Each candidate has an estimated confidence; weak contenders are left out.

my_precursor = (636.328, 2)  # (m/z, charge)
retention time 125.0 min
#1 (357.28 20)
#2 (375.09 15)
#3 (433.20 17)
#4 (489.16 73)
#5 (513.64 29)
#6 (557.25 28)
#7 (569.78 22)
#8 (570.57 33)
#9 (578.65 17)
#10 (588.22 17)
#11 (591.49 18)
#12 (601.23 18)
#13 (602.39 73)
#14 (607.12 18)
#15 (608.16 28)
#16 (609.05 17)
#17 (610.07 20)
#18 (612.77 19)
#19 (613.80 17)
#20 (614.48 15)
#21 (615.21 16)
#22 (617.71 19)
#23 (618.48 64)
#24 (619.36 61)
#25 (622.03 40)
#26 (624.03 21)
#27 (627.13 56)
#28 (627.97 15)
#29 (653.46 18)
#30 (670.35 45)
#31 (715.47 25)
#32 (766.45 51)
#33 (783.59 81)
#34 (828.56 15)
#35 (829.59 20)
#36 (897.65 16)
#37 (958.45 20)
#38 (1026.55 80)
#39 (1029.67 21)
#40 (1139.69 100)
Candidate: EAIENLINELN
Confidence: 99%
Modified residues: none
Monoisotopic mass: 1270.6405 Da
Share of listed intensity explained: 56%
Bond coverage: 8 of 10
Species: Staphylococcus aureus
Residues whose order the peaks leave open: E1-I3
Fragment ions: 375.09 -> y3, 489.16 -> y4, 602.39 -> y5, 715.47 -> y6, 829.59 -> y7, 958.45 -> y8, 557.25 -> b5, 670.35 -> b6, 783.59 -> b7, 897.65 -> b8, 1026.55 -> b9, 1139.69 -> b10, 357.28 -> y3-18, 653.46 -> b6-17, 766.45 -> b7-17, 627.13 -> parent-18^2+

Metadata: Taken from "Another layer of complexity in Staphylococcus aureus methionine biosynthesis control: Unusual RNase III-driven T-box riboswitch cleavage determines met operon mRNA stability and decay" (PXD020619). Organism of origin: Staphylococcus aureus subsp. aureus str. Newman. Sample details: strain: Newman; material: cells; medium: chemically defined medium without methionine; treatment: methionine addition after methionine deprivation; dose: 10 mM methionine; time: 60 min after methionine addition; method: Orbitrap Elite, label-free. The proteins were cleaved with trypsin. The experiment used CID for fragmentation. Fragment masses are of low resolution, good to about 0.5 m/z.